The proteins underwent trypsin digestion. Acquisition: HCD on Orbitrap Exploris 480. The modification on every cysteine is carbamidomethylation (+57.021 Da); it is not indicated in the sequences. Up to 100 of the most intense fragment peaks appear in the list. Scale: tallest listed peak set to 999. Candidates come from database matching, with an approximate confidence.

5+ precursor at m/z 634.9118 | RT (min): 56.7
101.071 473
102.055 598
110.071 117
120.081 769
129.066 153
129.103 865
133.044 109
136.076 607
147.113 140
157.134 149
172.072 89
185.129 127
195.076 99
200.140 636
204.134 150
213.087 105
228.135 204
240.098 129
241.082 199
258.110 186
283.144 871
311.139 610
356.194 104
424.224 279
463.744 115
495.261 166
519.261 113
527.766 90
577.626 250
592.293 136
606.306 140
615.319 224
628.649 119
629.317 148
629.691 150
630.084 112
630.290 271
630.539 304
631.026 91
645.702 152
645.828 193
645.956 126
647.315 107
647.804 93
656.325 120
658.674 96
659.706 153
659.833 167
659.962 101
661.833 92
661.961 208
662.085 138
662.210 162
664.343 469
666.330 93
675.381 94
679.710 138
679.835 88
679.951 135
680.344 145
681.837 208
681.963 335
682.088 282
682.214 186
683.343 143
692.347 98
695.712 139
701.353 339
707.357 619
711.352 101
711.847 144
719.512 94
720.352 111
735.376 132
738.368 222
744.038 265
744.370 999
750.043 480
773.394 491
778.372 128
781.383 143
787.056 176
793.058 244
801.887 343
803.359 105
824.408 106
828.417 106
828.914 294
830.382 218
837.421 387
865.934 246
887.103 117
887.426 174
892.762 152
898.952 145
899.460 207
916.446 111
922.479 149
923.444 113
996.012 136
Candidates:
1. FYLAGNQEQEFLKYQQEQGGHQSQKGK | 99%
Monoisotopic mass: 3169.5217 Da
Mass error: +0.3 ppm
Explained intensity: 46%
Bond coverage: 18 of 26
Neutral mass: 3169.523 Da
Residues whose order the peaks leave open: F1-Y2, G5-N6, E17-Q18, G19-H21, Q22-K25
Peak identities: a2 at 283.144, y1-H2O at 129.103, imm F at 120.081, y18^3 at 707.357, b2 at 311.139, imm Y at 136.076, imm E at 102.055, y19^3 at 750.043, imm Q at 101.071, y17^3 at 664.343, y14^2 at 801.887, b3 at 424.224, y15^3 at 577.626, y15^2 at 865.934, y20^3 at 793.058, y16^3 at 615.319, b4 at 495.261, y23^3 at 892.762, y2 at 204.134, y16^2 at 922.479, y13-NH3^2 at 711.847, y1 at 147.113, y11^2 at 592.293, y17^2 at 996.012, y12^2 at 656.325, imm H at 110.071, y9^2 at 463.744, y10-NH3^2 at 519.261, y24^3 at 916.446, y13^2 at 720.352, y12-H2O^2 at 647.315, int(LAGN) at 356.194, y13-H2O^2 at 711.352, y6 at 675.381, b6 at 666.330